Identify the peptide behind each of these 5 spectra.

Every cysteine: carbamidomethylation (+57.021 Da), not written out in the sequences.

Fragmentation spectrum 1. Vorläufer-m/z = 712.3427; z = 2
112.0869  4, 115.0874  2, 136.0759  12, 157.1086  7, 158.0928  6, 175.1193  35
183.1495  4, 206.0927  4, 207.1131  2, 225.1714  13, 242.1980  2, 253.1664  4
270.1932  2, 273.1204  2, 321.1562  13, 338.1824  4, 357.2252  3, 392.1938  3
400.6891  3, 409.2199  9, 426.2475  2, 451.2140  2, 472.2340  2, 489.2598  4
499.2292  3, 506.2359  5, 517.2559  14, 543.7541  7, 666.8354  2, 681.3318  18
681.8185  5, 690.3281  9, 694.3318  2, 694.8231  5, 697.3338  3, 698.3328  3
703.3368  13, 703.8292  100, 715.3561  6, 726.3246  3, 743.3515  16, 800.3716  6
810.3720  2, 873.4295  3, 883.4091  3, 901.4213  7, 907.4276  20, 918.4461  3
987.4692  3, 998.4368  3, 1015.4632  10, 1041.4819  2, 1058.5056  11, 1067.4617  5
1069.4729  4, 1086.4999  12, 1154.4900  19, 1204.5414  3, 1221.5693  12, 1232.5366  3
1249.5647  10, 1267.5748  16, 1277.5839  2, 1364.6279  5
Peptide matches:
1. RISCPEGTNAYR	very high, 99%
Mods: only the fixed ones
Molecular formula: C58H94N20O20S
Precursor mass error: +2.4 ppm
Intensity explained: 86%
Backbone bonds with an ion: 11 of 11
Labelled peaks:
| m/z | ion |
|---|---|
| 175.1193 | y1 |
| 338.1824 | y2 |
| 409.2199 | y3 |
| 681.3318 | y6 |
| 810.3720 | y7 |
| 907.4276 | y8 |
| 1067.4617 | y9 |
| 1154.4900 | y10 |
| 1267.5748 | y11 |
| 270.1932 | b2 |
| 357.2252 | b3 |
| 517.2559 | b4 |
| 743.3515 | b6 |
| 800.3716 | b7 |
| 400.6891 | b7++ |
| 901.4213 | b8 |
| 451.2140 | b8++ |
| 1015.4632 | b9 |
| 1086.4999 | b10 |
| 543.7541 | b10++ |
| 1249.5647 | b11 |
| 157.1086 | y1-H2O |
| 158.0928 | y1-NH3 |
| 321.1562 | y2-NH3 |
| 392.1938 | y3-NH3 |
| 506.2359 | y4-NH3 |
| 253.1664 | b2-NH3 |
| 726.3246 | b6-NH3 |
| 883.4091 | b8-H2O |
| 998.4368 | b9-NH3 |
| 499.2292 | b9-H2O++ |
| 1069.4729 | b10-NH3 |
| 1232.5366 | b11-NH3 |
| 242.1980 | a2 |
| 489.2598 | a4 |
| 715.3561 | a6 |
| 873.4295 | a8 |
| 987.4692 | a9 |
| 1058.5056 | a10 |
| 1221.5693 | a11 |
| 703.3368 | parent-H2O++ |
| 703.8292 | parent-NH3++ |
| 273.1204 | int. GTN |
| 112.0869 | R-NH3 immonium |
| 136.0759 | Y immonium |

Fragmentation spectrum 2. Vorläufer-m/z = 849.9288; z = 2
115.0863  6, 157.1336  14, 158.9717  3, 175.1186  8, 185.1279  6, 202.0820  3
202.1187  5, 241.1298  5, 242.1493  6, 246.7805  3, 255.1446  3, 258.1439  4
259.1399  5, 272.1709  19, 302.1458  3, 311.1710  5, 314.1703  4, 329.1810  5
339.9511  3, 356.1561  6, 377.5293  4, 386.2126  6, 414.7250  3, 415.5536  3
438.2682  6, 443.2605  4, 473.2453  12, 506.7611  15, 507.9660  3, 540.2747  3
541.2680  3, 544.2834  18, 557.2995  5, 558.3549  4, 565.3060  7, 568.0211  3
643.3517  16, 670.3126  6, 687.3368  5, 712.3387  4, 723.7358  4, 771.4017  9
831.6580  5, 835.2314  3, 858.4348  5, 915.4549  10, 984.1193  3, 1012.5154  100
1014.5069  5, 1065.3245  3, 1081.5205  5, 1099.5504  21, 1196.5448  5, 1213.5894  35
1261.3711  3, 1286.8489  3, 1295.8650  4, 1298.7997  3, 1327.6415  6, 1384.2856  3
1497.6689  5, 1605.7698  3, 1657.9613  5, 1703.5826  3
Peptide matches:
1. ALGSR(+0.98)NSPGSQVASNPR	very high, 99%
Mods: citrullination on R5
Molecular formula: C68H115N25O26
Precursor mass error: -0.9 ppm
Intensity explained: 69%
Backbone bonds with an ion: 15 of 16
Labelled peaks:
| m/z | ion |
|---|---|
| 175.1186 | y1 |
| 272.1709 | y2 |
| 386.2126 | y3 |
| 473.2453 | y4 |
| 544.2834 | y5 |
| 643.3517 | y6 |
| 771.4017 | y7 |
| 858.4348 | y8 |
| 915.4549 | y9 |
| 1012.5154 | y10 |
| 506.7611 | y10++ |
| 1099.5504 | y11 |
| 1213.5894 | y12 |
| 185.1279 | b2 |
| 242.1493 | b3 |
| 329.1810 | b4 |
| 687.3368 | b7 |
| 255.1446 | y2-NH3 |
| 541.2680 | y11-H2O++ |
| 311.1710 | b4-H2O |
| 670.3126 | b7-NH3 |
| 157.1336 | a2 |
| 202.0820 | int. NS |
| 258.1439 | int. LGS |
| 302.1458 | int. GSR(+0.98) |
| 356.1561 | int. NSPG |
| 540.2747 | int. PGSQVA |

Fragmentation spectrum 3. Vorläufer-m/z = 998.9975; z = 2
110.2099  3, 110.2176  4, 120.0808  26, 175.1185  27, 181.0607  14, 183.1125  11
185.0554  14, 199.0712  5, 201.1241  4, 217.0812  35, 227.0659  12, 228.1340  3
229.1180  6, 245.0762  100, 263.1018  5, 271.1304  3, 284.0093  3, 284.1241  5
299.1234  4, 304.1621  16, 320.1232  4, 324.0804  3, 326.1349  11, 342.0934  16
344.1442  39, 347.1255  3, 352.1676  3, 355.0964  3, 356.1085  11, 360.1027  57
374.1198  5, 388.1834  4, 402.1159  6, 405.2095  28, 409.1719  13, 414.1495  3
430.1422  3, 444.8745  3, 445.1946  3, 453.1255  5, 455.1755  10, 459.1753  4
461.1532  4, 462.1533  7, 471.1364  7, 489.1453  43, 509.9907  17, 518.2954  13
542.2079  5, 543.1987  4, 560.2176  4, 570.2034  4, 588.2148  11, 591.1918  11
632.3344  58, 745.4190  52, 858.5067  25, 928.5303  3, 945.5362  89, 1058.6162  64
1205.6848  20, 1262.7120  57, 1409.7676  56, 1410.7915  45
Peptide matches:
1. DEDEVFGFISLLNLTER	very high, 99%
Mods: none
Molecular formula: C89H137N21O31
Precursor mass error: +0.8 ppm
Intensity explained: 81%
Backbone bonds with an ion: 15 of 16
Labelled peaks:
| m/z | ion |
|---|---|
| 175.1185 | y1 |
| 304.1621 | y2 |
| 405.2095 | y3 |
| 518.2954 | y4 |
| 632.3344 | y5 |
| 745.4190 | y6 |
| 858.5067 | y7 |
| 945.5362 | y8 |
| 1058.6162 | y9 |
| 1205.6848 | y10 |
| 1262.7120 | y11 |
| 1409.7676 | y12 |
| 245.0762 | b2 |
| 360.1027 | b3 |
| 489.1453 | b4 |
| 588.2148 | b5 |
| 388.1834 | y3-NH3 |
| 227.0659 | b2-H2O |
| 342.0934 | b3-H2O |
| 471.1364 | b4-H2O |
| 570.2034 | b5-H2O |
| 217.0812 | a2 |
| 461.1532 | a4 |
| 560.2176 | a5 |
| 183.1125 | int. IS-H2O |
| 201.1241 | int. IS |
| 228.1340 | int. LN |
| 229.1180 | int. EV |
| 326.1349 | int. DEV-H2O |
| 344.1442 | int. DEV |
| 352.1676 | int. FGF |
| 356.1085 | int. EDE-H2O |
| 374.1198 | int. EDE |
| 120.0808 | F immonium |

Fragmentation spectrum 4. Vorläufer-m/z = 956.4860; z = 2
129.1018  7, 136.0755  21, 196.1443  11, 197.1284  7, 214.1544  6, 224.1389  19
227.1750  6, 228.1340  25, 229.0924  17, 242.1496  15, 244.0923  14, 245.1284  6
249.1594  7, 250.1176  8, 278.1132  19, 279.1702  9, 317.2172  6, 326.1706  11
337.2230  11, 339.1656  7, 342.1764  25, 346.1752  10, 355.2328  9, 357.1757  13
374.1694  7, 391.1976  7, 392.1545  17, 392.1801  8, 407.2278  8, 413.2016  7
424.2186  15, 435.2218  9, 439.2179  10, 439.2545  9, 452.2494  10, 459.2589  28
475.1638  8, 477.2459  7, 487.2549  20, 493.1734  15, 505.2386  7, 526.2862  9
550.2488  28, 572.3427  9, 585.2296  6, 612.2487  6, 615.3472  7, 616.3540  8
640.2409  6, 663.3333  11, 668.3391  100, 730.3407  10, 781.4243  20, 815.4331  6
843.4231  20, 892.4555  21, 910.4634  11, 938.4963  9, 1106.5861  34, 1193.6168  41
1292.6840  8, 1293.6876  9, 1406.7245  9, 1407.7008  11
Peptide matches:
1. INNYNVSPVELPFGGYK isolated at M+1	high, 90%
Mods: none
Molecular formula: C89H131N21O26
Intensity explained: 50%
Backbone bonds with an ion: 10 of 16
Labelled peaks:
| m/z | ion |
|---|---|
| 424.2186 | y4 |
| 668.3391 | y6 |
| 781.4243 | y7 |
| 910.4634 | y8 |
| 1106.5861 | y10 |
| 1193.6168 | y11 |
| 1292.6840 | y12 |
| 1406.7245 | y13 |
| 228.1340 | b2 |
| 342.1764 | b3 |
| 505.2386 | b4 |
| 129.1018 | y1-H2O |
| 892.4555 | y8-H2O |
| 477.2459 | a4 |
| 278.1132 | int. GGY |
| 326.1706 | int. PVE |
| 392.1545 | int. NNY |
| 413.2016 | int. SPVE |
| 439.2545 | int. PVEL |
| 487.2549 | int. ELPF |
| 136.0755 | Y immonium |
| 1293.6876 | y12 isotope |

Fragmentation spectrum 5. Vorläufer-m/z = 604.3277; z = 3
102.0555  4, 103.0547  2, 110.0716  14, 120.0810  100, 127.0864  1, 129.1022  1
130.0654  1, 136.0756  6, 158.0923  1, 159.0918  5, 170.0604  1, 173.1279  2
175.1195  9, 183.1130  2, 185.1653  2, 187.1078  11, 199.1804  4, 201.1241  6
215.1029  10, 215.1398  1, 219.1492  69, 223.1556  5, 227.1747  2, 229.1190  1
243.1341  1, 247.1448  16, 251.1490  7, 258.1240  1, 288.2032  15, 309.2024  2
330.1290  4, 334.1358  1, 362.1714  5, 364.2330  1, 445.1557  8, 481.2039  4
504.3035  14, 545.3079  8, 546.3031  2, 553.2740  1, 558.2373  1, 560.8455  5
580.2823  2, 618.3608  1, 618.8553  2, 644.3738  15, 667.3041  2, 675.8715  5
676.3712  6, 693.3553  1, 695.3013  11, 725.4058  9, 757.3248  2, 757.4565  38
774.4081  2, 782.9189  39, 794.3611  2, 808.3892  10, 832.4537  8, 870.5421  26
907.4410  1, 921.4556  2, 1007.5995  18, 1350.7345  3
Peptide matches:
1. FVDVDDLHIIVQELR	very high, 99%
Mods: none
Molecular formula: C82H131N21O25
Precursor mass error: -0.7 ppm
Intensity explained: 88%
Backbone bonds with an ion: 13 of 14
Labelled peaks:
| m/z | ion |
|---|---|
| 175.1195 | y1 |
| 288.2032 | y2 |
| 545.3079 | y4 |
| 644.3738 | y5 |
| 757.4565 | y6 |
| 870.5421 | y7 |
| 1007.5995 | y8 |
| 504.3035 | y8++ |
| 560.8455 | y9++ |
| 618.3608 | y10++ |
| 1350.7345 | y11 |
| 675.8715 | y11++ |
| 725.4058 | y12++ |
| 782.9189 | y13++ |
| 832.4537 | y14++ |
| 247.1448 | b2 |
| 362.1714 | b3 |
| 158.0923 | y1-NH3 |
| 774.4081 | y13-NH3++ |
| 219.1492 | a2 |
| 187.1078 | int. VD-CO |
| 199.1804 | int. II-CO |
| 201.1241 | int. DL-CO |
| 215.1029 | int. VD |
| 215.1398 | int. EL-CO |
| 223.1556 | int. LH-CO |
| 227.1747 | int. II |
| 229.1190 | int. DL |
| 243.1341 | int. EL |
| 251.1490 | int. LH |
| 330.1290 | int. DVD |
| 364.2330 | int. LHI |
| 445.1557 | int. DVDD |
| 481.2039 | int. DDLH |
| 102.0555 | E immonium |
| 110.0716 | H immonium |
| 120.0810 | F immonium |
| 676.3712 | y11++ isotope |

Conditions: The sample under study is from Homo sapiens. These are HCD spectra.